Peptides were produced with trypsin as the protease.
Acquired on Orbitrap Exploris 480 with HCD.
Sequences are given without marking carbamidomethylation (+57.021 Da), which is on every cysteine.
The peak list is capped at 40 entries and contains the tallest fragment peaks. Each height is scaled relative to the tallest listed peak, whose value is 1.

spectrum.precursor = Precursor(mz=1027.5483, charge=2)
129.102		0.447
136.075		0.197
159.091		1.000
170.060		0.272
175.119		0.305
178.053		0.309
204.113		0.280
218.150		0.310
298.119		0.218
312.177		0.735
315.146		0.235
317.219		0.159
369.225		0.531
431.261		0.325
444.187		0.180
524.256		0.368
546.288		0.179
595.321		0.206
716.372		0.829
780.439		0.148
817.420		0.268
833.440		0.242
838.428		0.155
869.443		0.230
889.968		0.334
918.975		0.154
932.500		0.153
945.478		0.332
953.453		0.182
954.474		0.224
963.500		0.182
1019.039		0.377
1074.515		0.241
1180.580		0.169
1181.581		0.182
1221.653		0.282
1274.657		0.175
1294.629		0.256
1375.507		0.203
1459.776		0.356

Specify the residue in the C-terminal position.
K (lysine).

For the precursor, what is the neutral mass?
Using (m/z − 1.00728) × 2, the mass is 2053.082 Da.

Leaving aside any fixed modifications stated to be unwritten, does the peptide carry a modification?
The answer is no.

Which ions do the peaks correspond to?
218.15	y2
317.22	y3
431.26	y4
546.29	y5
833.44	y8
932.50	y9
1274.66	y12
1459.78	y14
889.97	y17++
963.50	y18++
595.32	b5
780.44	b7
1221.65	b11
869.44	b16++
918.98	b17++
129.10	y1-H2O
1019.04	precursor-NH3++

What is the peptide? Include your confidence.
KFTFAGKDNIVSSLDNVAK, 0.99

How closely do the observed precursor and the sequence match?
The calculated value is m/z 1027.5495, and the resulting error is -1.1 ppm.

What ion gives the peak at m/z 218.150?
What appears at m/z 218.150 is y2, namely the last 2 residues (AK), charge 1+.